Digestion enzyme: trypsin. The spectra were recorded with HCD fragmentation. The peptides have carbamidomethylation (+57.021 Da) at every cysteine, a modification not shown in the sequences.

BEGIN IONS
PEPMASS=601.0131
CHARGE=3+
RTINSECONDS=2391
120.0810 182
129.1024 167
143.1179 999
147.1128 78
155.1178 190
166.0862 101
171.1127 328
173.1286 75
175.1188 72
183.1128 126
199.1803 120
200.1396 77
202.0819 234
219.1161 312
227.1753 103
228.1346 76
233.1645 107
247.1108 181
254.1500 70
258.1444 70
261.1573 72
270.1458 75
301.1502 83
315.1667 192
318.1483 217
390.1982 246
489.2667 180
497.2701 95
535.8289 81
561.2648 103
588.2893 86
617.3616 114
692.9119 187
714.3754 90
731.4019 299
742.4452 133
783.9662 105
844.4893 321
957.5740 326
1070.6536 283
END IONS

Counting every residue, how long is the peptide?
Residue count: 16.

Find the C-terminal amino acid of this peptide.
Lysine (K)

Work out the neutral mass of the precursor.
Subtract 1.00728 from the m/z and multiply the result by 3: 1800.017 Da.

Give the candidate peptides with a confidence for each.
AVM(ox)VSNILLINKVNEK, probability 99%

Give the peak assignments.
129.1024 y1-18, 143.1179 a2, 147.1128 y1, 171.1127 b2, 199.1803 internal IL-28, 200.1396 internal NI-28, 202.0819 internal SN, 219.1161 internal VM(ox)-28, 227.1753 internal IL, 228.1346 internal NI, 247.1108 internal VM(ox), 254.1500 b3-64, 258.1444 y2-18, 301.1502 internal VSN, 315.1667 internal SNI, 318.1483 b3, 390.1982 y3, 489.2667 y4, 535.8289 y9^2+, 617.3616 y5, 692.9119 y12^2+, 714.3754 y6-17, 731.4019 y6, 742.4452 y13^2+, 844.4893 y7, 957.5740 y8, 1070.6536 y9

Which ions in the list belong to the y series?
y1, y3, y4, y5, y6, y7, y8, y9, y12 and y13.

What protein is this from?
Guanine deaminase (GDA, Q9Y2T3), residues 346 to 361.